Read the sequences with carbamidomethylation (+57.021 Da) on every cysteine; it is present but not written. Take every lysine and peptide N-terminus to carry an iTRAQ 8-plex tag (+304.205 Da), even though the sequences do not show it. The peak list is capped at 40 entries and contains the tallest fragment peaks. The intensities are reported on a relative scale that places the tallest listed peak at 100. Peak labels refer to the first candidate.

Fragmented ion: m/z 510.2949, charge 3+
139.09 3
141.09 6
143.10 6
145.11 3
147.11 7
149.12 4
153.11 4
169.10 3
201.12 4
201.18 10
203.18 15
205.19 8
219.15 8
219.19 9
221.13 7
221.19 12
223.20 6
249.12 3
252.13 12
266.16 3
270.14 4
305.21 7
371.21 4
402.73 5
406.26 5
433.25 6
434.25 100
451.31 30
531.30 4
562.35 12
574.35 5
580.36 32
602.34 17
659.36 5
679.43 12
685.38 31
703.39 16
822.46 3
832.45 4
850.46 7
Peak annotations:
y1 451.31
y2 580.36
y3 679.43
b1 434.25
b2 531.30
b3 602.34
b4 703.39
b5 850.46
y2-H2O 562.35
b4-H2O 685.38
b5-H2O 832.45
a1 406.26
a3 574.35
a5 822.46
internal PA 169.10
internal TF-CO 221.13
internal TF 249.12
internal PAT-H2O 252.13
internal PAT 270.14
Putative peptide: EPATFVEK (99%)
PTMs: only the fixed ones
Molecular formula: C56[13C]14H113N15[15N]2O20
Theoretical neutral mass: 1527.8758 Da
Mass error: -8.5 ppm
Share of listed intensity explained: 70%
Observed mass: 1527.863 Da

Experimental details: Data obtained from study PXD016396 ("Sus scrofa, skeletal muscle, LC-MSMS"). Taxonomy: Sus scrofa domesticus. The sample: run type: fraction series; strain: Duroc x Landrace x Large White crossbred; material: longissimus dorsi skeletal muscle; multiplexed diets: control (1.31% lysine), lysine deficiency (0.83% lysine), lysine rescue, pooled reference; fraction: 8. Digest: trypsin. Fragmentation was carried out by HCD, with Orbitrap Fusion as the instrument.